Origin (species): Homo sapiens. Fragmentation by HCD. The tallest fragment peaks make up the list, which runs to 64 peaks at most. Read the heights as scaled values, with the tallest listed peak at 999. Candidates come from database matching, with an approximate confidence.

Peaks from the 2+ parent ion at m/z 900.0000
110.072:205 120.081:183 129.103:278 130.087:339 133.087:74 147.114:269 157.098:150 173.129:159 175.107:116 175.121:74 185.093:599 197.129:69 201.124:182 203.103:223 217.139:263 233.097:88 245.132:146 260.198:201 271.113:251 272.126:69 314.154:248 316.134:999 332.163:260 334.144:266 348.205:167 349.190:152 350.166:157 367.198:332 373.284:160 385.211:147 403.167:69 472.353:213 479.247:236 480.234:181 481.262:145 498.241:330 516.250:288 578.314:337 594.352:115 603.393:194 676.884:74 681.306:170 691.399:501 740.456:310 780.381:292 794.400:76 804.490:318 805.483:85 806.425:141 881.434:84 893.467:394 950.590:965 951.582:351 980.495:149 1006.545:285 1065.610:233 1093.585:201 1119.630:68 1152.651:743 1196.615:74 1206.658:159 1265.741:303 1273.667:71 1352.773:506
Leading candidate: TTMLSISDPIHMVLIK (near certain)
Modified residues: none
Precursor error: +6.8 ppm
Bond coverage: 13 of 15
Source protein: Centrosomal protein of 76 kDa (CEP76, Q8TAP6)
Species: Homo sapiens
Precursor neutral mass: 1797.985 Da
Order not shown by the fragments: P9-I10
Fragment ions:
mz,ion
316.134,b3-H2O
950.590,y8
1152.651,y10
185.093,b2-H2O
1352.773,y12
691.399,int PIHMVL
130.087,y1-NH3
578.314,int PIHMV
740.456,y6
1265.741,y11
516.250,b5-H2O
129.103,y1-H2O
147.114,y1
334.144,b3
217.139,int ML-CO
332.163,int MLS
314.154,int MLS-H2O
479.247,int PIHM
1065.610,y9
203.103,b2
472.353,y4
110.072,H immonium
260.198,y2
603.393,y5
201.124,int LS
348.205,int PIH
373.284,y3
173.129,int LS-CO
245.132,int ML
481.262,int IHMV
175.107,a2
233.097,int TM
1196.615,b11
676.884,y12++